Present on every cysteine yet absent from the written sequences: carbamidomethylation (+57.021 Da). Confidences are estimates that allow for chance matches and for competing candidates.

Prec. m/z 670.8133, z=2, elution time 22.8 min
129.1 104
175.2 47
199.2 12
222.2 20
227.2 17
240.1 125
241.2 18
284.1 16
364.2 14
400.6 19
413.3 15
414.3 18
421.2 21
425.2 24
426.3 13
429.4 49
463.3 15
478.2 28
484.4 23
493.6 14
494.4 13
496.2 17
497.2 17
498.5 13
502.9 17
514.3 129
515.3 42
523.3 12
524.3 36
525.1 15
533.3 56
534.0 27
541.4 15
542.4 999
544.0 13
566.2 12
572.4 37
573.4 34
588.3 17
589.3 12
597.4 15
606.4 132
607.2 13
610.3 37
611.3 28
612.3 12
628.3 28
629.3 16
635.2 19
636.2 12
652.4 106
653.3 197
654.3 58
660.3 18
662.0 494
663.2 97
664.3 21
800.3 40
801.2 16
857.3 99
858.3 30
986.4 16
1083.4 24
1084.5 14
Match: EKPEGHGQSSER, confident, 99%
Modifications: none
Formula: C53H85N19O22
Theoretical neutral mass: 1339.6117 Da
Precursor error: +0.3 ppm
Share of listed intensity explained: 60%
Cleavages seen: 5 of 11
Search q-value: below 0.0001
Source protein: Nuclear speckle splicing regulatory protein 1 (Nsrp1, Q5NCR9)
Measured neutral mass: 1339.612 Da
Peaks accounted for:
  542.4 y10++
  662.0 precursor-H2O++
  606.4 y5+ or y11++
  240.1 b2-H2O+
  857.3 y8+
  533.3 y10-H2O++
  429.4 y8++
  175.2 y1+
  800.3 y7+
  524.3 b5-NH3+
  858.3 y8+ M+1
  478.2 y4+
  1083.4 y10+
  801.2 y7+ M+1
  525.1 b5-NH3+ M+1
  1084.5 y10+ M+1

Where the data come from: Species: Mus musculus. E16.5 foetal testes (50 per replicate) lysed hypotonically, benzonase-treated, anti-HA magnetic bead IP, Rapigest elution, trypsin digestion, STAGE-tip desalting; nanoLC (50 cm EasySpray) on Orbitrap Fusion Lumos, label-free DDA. Recorded for this sample: material: foetal testis; time: embryonic day 16.5; genotype: Spocd1 HA-tagged (Spocd1HA/+); treatment: benzonase; extract: anti-HA immunoprecipitation. The digestion used trypsin. Spectra were recorded on Orbitrap Fusion Lumos using HCD fragmentation. The fragment scans are low resolution (about ±0.5 m/z).